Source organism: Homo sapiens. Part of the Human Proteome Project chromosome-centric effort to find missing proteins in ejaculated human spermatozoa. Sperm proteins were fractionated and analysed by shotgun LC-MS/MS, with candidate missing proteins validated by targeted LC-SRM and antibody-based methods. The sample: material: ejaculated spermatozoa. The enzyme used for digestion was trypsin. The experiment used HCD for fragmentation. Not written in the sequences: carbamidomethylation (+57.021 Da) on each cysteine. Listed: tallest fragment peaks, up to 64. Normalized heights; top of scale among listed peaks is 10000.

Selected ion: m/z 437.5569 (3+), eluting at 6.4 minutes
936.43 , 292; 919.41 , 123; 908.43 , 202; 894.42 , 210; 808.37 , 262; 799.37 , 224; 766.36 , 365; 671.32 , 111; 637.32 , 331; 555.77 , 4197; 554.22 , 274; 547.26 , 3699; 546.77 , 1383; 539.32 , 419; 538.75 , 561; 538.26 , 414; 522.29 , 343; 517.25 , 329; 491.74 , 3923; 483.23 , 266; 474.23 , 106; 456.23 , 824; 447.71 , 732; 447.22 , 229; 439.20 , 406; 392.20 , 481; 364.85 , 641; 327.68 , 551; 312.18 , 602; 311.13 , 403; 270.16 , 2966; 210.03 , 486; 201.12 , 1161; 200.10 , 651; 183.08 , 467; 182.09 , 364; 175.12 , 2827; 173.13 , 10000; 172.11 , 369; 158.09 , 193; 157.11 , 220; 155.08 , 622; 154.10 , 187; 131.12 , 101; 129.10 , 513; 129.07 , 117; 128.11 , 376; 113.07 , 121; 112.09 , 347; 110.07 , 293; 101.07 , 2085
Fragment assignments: a(2) 173.13; y(9)^2 555.77; y(8)^2 491.74; y(9)-NH3^2 547.26; y(4)^2 270.16; y(1) 175.12; Q immonium 101.07; y(9)-H2O^2 546.77; b(2) 201.12; y(7)^2 456.23; y(7)-NH3^2 447.71; internal-QA 200.10; y(2) 312.18; y(5)^2 327.68; y(6)^2 392.20; y(4) 539.32; internal-QA-CO 172.11; y(6)-NH3 766.36; R-NH3 immonium 112.09; y(4)-NH3 522.29; y(5)-NH3 637.32; H immonium 110.07; y(8)-NH3^2 483.23; y(7)-H2O^2 447.22; y(1)-H2O 157.11; y(7)-NH3 894.42; y(1)-NH3 158.09
Candidates, best first: {"SLQAQEDARHR": "high, 99%"}
Modifications: none
Elemental formula: C52H87N21O19
Calculated mass: 1309.6487 Da
Mass error: +0.1 ppm
Matched intensity: 84%
Source protein: Mitochondria-eating protein (SPATA18, Q8TC71)
Residues: 176-186
Precursor neutral mass: 1309.649 Da